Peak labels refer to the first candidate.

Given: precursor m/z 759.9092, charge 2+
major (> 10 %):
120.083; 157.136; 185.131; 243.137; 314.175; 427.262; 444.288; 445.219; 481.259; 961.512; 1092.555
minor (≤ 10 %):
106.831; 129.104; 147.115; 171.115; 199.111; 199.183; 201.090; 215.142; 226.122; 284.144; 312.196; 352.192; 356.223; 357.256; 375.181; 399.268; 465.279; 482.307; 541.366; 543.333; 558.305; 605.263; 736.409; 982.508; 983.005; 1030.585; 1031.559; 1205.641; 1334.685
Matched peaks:
961.512: y8
314.175: b3
185.131: b2
157.136: a2
427.262: b4
1092.555: y9
481.259: y8^2
243.137: LE internal
444.288: y4
1205.641: y10
147.115: y1
357.256: y3
129.104: y1-18
605.263: PQYES internal
1334.685: y11
399.268: a4
356.223: LEL internal
215.142: LE-28 internal
226.122: PQ internal
558.305: b5
Top hit: ALELMPQYESPLK 99%
PTMs: none
Formula: C69H111N15O21S
Calculated monoisotopic mass: 1517.7800 Da
Matched intensity: 74%
Source protein: Coproporphyrinogen III oxidase (hemG, A0A1D2L3L6)
Residues: 279-291
Taxon: Brochothrix thermosphacta
Precursor neutral mass: 1517.804 Da

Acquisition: The sample: material: bacterial cells; medium: meat simulation medium; time: exponential growth phase. Digestion of the proteins employed trypsin. Spectra were acquired by HCD fragmentation; the instrument was Q Exactive HF-X.